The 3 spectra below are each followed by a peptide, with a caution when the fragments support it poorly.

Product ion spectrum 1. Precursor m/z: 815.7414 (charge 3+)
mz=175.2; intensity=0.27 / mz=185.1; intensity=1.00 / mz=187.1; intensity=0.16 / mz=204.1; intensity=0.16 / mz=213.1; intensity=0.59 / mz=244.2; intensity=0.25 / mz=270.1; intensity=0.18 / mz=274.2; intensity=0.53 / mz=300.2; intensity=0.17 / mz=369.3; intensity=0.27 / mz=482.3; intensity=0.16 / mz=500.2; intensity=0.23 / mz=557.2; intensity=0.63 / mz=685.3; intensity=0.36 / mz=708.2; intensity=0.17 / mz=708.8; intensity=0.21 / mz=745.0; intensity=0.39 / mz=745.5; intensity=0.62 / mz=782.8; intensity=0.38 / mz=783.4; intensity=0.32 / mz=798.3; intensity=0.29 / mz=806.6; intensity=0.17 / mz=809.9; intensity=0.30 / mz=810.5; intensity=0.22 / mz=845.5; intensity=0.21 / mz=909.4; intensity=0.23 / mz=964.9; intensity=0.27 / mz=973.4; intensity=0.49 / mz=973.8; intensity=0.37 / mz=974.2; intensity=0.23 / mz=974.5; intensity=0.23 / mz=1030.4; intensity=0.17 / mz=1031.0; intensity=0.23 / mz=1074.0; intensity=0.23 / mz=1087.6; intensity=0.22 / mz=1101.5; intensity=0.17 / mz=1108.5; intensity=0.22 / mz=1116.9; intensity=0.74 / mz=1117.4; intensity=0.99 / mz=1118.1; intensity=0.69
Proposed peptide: VLSSIEQKSNEE[Methyl]GSEEKGPEVR 0.25; or VLSSIEQKSNE[Methyl]EGSEEKGPEVR 0.20; or VLSSIEQKSNEEGSEE[Methyl]KGPEVR 0.15; or VLSSIE[Methyl]QKSNEEGSEEKGPEVR 0.10; or something else 0.30
Explained peaks under the best match: 185.1 -> a2 | 1117.4 -> y20^2 | 557.2 -> y5 | 745.5 -> y20^3 | 213.1 -> b2 | 274.2 -> y2 | 973.4 -> y17^2 or b18^2 | 782.8 -> y21^3 | 685.3 -> y6 | 809.9 -> precursor-H2O^3 | 175.2 -> y1 | 369.3 -> b4-H2O | 1074.0 -> y19^2 | 909.4 -> y16^2 | 500.2 -> y4 or b5 | 1087.6 -> y10 | 708.8 -> b13^2 | 300.2 -> b3 | 1030.4 -> y9 or y18^2 | 482.3 -> b5-H2O or y4-H2O

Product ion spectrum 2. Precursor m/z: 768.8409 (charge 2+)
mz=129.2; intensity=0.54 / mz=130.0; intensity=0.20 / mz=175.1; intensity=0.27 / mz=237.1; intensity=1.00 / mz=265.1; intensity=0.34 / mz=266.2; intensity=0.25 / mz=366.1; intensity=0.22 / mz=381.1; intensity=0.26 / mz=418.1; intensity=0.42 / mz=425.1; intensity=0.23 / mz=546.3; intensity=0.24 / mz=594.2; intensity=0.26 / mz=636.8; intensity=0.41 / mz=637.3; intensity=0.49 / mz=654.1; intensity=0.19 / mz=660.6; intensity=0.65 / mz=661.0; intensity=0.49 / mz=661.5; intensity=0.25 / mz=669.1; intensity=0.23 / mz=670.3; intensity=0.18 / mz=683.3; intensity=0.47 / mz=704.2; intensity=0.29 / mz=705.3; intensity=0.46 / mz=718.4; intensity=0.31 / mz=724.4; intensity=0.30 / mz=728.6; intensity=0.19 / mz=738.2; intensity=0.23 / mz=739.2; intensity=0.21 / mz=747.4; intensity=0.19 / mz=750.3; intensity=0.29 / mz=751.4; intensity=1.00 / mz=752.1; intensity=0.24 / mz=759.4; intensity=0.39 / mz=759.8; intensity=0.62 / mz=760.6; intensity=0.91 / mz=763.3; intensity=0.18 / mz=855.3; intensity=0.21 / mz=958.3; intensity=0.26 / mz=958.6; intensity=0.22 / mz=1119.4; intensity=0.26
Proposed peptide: TYTC[Carbamidomethyl]NVDHKPSNT 0.99
Stretches of unproven order: C4-D7, P10-T13
Explained peaks: 237.1 -> a2 | 759.8 -> precursor-H2O^2 | 637.3 -> y11^2 | 683.3 -> y6 | 418.1 -> y4 | 265.1 -> b2 | 718.4 -> y12^2 | 1119.4 -> b9 | 546.3 -> y5 | 366.1 -> b3

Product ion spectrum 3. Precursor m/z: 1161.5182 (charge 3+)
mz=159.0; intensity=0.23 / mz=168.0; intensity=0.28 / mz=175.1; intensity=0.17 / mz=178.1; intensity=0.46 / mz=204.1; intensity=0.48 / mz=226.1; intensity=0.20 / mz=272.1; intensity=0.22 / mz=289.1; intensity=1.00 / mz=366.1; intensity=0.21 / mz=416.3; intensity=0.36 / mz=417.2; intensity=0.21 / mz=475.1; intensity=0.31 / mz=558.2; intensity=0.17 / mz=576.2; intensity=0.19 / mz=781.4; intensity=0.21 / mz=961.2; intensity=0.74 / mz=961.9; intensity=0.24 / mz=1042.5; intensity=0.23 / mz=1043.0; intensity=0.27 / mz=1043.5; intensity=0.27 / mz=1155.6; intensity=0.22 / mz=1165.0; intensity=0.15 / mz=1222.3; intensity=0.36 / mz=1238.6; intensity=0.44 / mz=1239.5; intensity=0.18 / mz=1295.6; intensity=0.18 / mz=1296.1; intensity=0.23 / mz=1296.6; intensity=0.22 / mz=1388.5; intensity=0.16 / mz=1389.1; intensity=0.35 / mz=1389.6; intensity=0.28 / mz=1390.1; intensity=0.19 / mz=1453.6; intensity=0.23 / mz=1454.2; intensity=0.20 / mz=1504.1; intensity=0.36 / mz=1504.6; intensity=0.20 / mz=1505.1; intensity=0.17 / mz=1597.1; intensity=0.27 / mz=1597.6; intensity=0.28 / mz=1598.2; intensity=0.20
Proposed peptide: C[Carbamidomethyl]QWTEWFDEDYPKSEQLGGDVESYDKIR with an M+2 precursor 0.95
From protein: Mucin-5B (MUC5B, Q9HC84); Stretches of unproven order: C1-Q2, E9-D10, P12-L17, G18-E22, S23-D25
Explained peaks: 289.1 -> b2 | 961.2 -> y17^2 | 1238.6 -> y11 | 1504.1 -> y25^2 | 416.3 -> y3 | 1222.3 -> y21^2 | 1389.1 -> y23^2 | 475.1 -> b3 | 1597.6 -> b26^2 | 1043.0 -> y18^2 | 1296.1 -> y22^2 | 159.0 -> imm W | 1453.6 -> y24^2 | 272.1 -> b2-NH3 | 781.4 -> y6 | 576.2 -> b4 | 1239.5 -> y11 iso1 | 175.1 -> y1 | 558.2 -> b4-H2O | 1165.0 -> y20^2

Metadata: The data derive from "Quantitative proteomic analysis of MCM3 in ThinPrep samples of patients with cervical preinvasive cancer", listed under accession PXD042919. This one is from Homo sapiens. The protease here was trypsin. Fragment masses are of low resolution, good to about 0.5 m/z.